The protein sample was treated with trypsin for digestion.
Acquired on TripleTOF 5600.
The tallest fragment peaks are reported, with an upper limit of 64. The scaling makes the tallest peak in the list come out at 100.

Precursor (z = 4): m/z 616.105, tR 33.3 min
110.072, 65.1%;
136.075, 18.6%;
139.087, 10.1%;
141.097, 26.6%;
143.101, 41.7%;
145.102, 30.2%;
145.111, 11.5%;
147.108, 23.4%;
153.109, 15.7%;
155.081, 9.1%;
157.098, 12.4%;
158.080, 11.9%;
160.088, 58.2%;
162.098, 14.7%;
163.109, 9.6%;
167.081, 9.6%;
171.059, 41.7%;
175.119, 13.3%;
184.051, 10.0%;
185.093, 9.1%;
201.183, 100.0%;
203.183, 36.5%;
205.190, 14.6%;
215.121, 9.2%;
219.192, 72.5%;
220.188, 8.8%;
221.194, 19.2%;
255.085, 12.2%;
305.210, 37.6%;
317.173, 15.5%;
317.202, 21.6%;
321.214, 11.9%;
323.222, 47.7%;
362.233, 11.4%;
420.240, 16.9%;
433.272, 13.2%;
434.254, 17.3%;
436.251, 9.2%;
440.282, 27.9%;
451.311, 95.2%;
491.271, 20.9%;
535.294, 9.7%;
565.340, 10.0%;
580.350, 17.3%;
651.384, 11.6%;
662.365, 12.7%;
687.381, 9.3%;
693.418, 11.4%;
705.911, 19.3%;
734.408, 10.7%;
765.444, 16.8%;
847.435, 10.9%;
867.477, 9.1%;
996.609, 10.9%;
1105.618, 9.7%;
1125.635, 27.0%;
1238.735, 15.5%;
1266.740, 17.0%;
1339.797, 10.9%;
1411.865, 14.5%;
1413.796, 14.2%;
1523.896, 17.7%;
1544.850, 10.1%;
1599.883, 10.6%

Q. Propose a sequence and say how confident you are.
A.
#1 (itraq8)-MQK(itraq8)EITALAPSTMK(itraq8), 0.90

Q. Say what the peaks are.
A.
intact tag 305.21
y5^2 434.25
b1 436.25
y1 451.31
y2-NH3 565.34
b7^2 705.91
y5 867.48
b3 996.61
y8-NH3 1105.62
b4 1125.64
b5 1238.74
b6 1339.80
b8 1523.90

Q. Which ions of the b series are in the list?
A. b1, b3, b4, b5, b6, b7 and b8.

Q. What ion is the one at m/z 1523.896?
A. Assignment for m/z 1523.896: b8, i.e. the first 8 residues (MQKEITAL), charge 1+.

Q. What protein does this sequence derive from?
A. Actin, cytoplasmic 2 (Actg1, P63260), residues 313 to 326; the same sequence is also encoded elsewhere (other genes: 5).

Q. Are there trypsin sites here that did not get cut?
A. Missed after K3; count 1.